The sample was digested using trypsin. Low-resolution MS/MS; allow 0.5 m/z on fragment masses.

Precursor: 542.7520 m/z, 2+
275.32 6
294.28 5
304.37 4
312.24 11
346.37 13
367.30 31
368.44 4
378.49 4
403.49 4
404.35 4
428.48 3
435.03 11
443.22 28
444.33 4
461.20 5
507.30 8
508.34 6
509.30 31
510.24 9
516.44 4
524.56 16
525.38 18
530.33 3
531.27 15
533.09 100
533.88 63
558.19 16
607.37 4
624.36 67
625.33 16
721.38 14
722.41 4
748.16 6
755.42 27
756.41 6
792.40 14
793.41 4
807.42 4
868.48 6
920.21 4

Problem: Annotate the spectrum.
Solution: y2 +QK 275.32, y3 +A 346.37, y4 +Y 509.30, y5 +D 624.36, y6 +M 755.42, y7 +L 868.48, y7++ 435.03, b4 461.20, y5-NH3 607.37, b3-H2O 312.24, b4-H2O 443.22, b5-H2O 558.19, b6-H2O 721.38, b7-H2O 792.40, b4-H2O iso1 444.33, y4 iso1 510.24, y5 iso1 625.33, b6-H2O iso1 722.41, y6 iso1 756.41

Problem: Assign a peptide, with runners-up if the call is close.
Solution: ESLMDYAQK [secure]

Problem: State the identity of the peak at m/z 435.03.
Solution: That peak, m/z 435.03, is y7++: the last 7 residues (LMDYAQK), charge 2+.

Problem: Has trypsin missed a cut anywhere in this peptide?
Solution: None were missed.

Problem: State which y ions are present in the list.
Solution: y2, y3, y4, y5, y6 and y7.